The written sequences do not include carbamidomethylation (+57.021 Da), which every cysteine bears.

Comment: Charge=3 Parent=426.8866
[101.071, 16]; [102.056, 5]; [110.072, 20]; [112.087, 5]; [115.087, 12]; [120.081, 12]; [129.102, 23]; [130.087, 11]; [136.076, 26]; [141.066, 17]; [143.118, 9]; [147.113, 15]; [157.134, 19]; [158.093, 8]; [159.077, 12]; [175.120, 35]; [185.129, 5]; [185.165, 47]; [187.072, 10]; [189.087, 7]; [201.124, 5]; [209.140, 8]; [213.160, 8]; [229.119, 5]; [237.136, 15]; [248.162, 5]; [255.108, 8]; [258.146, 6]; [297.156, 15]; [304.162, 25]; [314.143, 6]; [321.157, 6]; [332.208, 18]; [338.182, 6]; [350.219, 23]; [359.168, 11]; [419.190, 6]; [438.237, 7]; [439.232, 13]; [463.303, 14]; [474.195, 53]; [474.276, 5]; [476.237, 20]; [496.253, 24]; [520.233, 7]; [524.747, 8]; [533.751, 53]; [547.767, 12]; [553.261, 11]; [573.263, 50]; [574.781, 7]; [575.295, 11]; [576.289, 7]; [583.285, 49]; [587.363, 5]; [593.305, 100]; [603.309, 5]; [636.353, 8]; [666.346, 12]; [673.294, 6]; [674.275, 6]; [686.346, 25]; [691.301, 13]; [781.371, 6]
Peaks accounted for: 175.120 is y1 +R, 338.182 is y2 +Y, 439.232 is y3 +T, 496.253 is y4 +G, 593.305 is y5 +P, 297.156 is y5++, 476.237 is y8++ +RSD, 533.751 is y9++ +D, 583.285 is y10++ +V, 213.160 is b2 +LV, 686.346 is b6, 158.093 is y1-NH3, 321.157 is y2-NH3, 575.295 is y5-H2O, 691.301 is y6-NH3, 524.747 is y9-H2O++, 185.165 is a2, 141.066 is internal GT-H2O, 159.077 is internal GT, 359.168 is internal DRS, 474.195 is internal DRSD, 112.087 is imm. R-NH3, 136.076 is imm. Y
Best candidate: LVDRSDPGTYR
Probability: 0.99
Modified residues: none; Monoisotopic mass: 1277.6364 Da; Bonds covered: 8 of 10; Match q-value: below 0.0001; Neutral mass: 1277.638 Da; Residues whose order the peaks leave open: R4-D6

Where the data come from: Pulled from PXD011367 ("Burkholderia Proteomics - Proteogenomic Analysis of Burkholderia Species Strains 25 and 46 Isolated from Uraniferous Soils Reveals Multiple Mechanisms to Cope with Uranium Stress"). The origin of the sample is Burkholderia sp. H5.7(2011). Experimental condition: strain: SRS-46; genome: SAMN08567954; material: cells; treatment: untreated (no uranium); dose: 0 µM uranium; time: 1 day; medium: 4 M medium with 0.04% yeast extract. For digestion, trypsin was used. Spectra from Q Exactive.